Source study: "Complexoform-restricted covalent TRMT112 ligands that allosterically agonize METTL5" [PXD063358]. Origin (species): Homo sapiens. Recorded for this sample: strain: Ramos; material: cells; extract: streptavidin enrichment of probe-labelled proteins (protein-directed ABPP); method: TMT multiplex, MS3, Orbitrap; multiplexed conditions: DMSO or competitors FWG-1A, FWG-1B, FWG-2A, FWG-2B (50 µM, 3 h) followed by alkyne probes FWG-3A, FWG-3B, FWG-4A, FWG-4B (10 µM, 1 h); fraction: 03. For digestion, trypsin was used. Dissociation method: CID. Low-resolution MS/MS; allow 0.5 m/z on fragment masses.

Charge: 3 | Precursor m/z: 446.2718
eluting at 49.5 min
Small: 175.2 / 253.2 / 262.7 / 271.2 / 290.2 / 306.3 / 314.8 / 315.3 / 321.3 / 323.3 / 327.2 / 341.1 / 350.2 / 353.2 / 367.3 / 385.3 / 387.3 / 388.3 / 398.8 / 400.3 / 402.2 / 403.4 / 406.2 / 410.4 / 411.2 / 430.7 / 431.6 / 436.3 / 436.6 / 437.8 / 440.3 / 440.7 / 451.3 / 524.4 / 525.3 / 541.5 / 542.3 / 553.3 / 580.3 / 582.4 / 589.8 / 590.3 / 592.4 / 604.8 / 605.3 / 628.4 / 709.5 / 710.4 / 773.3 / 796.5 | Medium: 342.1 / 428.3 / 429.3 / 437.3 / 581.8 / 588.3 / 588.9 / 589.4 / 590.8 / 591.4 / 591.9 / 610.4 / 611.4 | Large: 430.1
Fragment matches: b(3) at 610.4 | b(8)++ at 581.8 | y(4) at 541.5 | b(4) at 709.5 | y(1) at 175.2 | y(5)++ at 314.8 | y(4)++ at 271.2 | y(5) at 628.4 | b(5)++ at 398.8 | b(5) at 796.5 | b(1) at 406.2 | y(4) iso1 at 542.3 | b(4) iso1 at 710.4 | b(2) at 553.3
Putative peptide: [+304.2071]-TFGVSPLRR (confidence 0.99)
Formula: C54[13C]7H102N16[15N]2O15; Precursor mass error: -0.9 ppm; Cleavages seen: 6 of 8; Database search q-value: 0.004; Measured neutral mass: 1335.794 Da; Stretches of unproven order: P6-R8